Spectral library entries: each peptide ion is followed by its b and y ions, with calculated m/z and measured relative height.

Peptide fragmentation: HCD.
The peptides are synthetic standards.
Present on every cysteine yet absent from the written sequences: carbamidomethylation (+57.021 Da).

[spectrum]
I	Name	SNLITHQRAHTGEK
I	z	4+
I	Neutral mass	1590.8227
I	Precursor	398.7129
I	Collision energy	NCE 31
peak_mz	rel. int.	Ion
147.113	27	y1
202.082	33	b2
333.177	20	y3
355.185	29	y9(3+)
388.867	61	y10(3+)
426.562	15	y11(3+)
434.225	23	y4
463.744	24	y8(2+)
464.257	19	y12(3+)
532.273	41	y9(2+)
571.283	5	y5
582.797	100	y10(2+)
630.334	7	b11(2+)
639.339	23	y11(2+)

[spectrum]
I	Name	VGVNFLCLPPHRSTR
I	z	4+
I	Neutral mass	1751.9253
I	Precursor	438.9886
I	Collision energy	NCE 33
peak_mz	rel. int.	Ion
157.097	7	b2
175.119	16	y1
256.166	2	b3
276.167	2	y2
284.160	2	y7(3+)
328.683	4	y5(2+)
363.199	4	y3
370.208	7	b4
375.198	5	y9(3+)
377.209	17	y6(2+)
425.736	100	y7(2+)
482.278	25	y8(2+)
517.277	12	b5
562.293	67	y9(2+)
618.835	9	y10(2+)
630.361	5	b6
692.369	6	y11(2+)
749.391	6	y12(2+)
753.411	6	y6
827.436	2	y14(2+)
850.464	5	y7

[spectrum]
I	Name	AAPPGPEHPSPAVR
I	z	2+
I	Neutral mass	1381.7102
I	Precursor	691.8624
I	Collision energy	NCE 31
peak_mz	rel. int.	Ion
143.081	1	b2
175.119	2	y1
240.134	1	b3
337.187	1	b4
495.262	2	y9(2+)
523.773	5	y10(2+)
572.299	10	y11(2+)
620.825	100	y12(2+)
626.362	7	y6
656.344	1	y13(2+)
757.363	1	b8
763.421	3	y7
989.516	2	y9
1046.538	2	y10
1143.591	9	y11

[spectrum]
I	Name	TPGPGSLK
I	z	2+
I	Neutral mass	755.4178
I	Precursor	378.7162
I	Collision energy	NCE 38
peak_mz	rel. int.	Ion
147.113	43	y1
199.108	16	b2
251.155	23	y5(2+)
256.129	6	b3
260.197	20	y2
328.192	44	y7(2+)
347.229	11	y3
404.250	22	y4
501.303	60	y5
558.325	100	y6
655.377	18	y7

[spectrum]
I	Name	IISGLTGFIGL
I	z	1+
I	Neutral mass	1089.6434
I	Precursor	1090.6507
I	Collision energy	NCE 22
peak_mz	rel. int.	Ion
227.175	1	b2
302.207	2	y3
371.229	3	b4
449.276	1	y4
484.313	5	b5
506.297	2	y5
585.361	15	b6
607.345	17	y6
642.382	12	b7
720.429	3	y7
777.451	7	y8
789.451	89	b8
864.483	18	y9
902.535	100	b9
959.556	28	b10
977.567	1	y10

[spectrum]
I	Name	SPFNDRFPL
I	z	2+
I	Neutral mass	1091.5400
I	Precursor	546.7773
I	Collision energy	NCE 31
peak_mz	rel. int.	Ion
132.102	1	y1
185.092	24	b2
229.155	38	y2
332.160	5	b3
359.169	6	b6(2+)
376.223	4	y3
432.704	6	b7(2+)
446.203	2	b4
454.735	4	y7(2+)
481.230	2	b8(2+)
503.261	58	y8(2+)
532.324	11	y4
647.351	20	y5
717.331	14	b6
761.394	80	y6
864.400	18	b7
908.462	100	y7
1005.515	5	y8